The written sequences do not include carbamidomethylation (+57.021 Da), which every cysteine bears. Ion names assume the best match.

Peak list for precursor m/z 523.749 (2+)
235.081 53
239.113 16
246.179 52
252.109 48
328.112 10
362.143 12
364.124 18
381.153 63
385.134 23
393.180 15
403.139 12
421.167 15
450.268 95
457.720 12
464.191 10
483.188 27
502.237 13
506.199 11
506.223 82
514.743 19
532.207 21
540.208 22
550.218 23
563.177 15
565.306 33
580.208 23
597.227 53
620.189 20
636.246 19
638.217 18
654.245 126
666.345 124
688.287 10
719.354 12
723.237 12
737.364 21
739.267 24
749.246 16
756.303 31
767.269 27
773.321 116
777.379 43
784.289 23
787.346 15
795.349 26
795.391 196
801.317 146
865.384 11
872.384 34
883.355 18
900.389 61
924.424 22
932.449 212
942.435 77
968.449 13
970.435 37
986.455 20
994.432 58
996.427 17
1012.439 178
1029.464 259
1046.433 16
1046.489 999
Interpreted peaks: 246.179 -> y2 | 450.268 -> y4 | 565.306 -> y5 | 666.345 -> y6 | 795.391 -> y7 | 932.449 -> y8 | 252.109 -> b2 | 381.153 -> b3 | 597.227 -> b5 | 654.245 -> b6 | 801.317 -> b7 | 900.389 -> b8 | 777.379 -> y7-H2O | 457.720 -> y8-H2O++ | 235.081 -> b2-NH3 | 364.124 -> b3-NH3 | 464.191 -> b4-H2O | 580.208 -> b5-NH3 | 636.246 -> b6-H2O | 784.289 -> b7-NH3 | 883.355 -> b8-NH3 | 773.321 -> a7 | 514.743 -> p-H2O++ | 1046.489 -> p
Likeliest peptide: NHETDGFVK (confident, 99%)
Modifications: none
Elemental formula: C45H67N13O16
Calculated mass: 1045.4829 Da
Share of listed intensity explained: 66%
Backbone bonds with an ion: 8 of 8
From protein: Dihydrolipoyl dehydrogenase (CCNA_00346, A0A0H3C3C8)
Peptide ends: one end was not made by the enzyme
Order taken from the database: none

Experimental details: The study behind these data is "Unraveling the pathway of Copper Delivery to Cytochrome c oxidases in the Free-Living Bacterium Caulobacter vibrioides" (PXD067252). The sample analysed here came from Caulobacter vibrioides NA1000. Enzymatic digestion was performed using trypsin. Instrument = timsTOF Pro.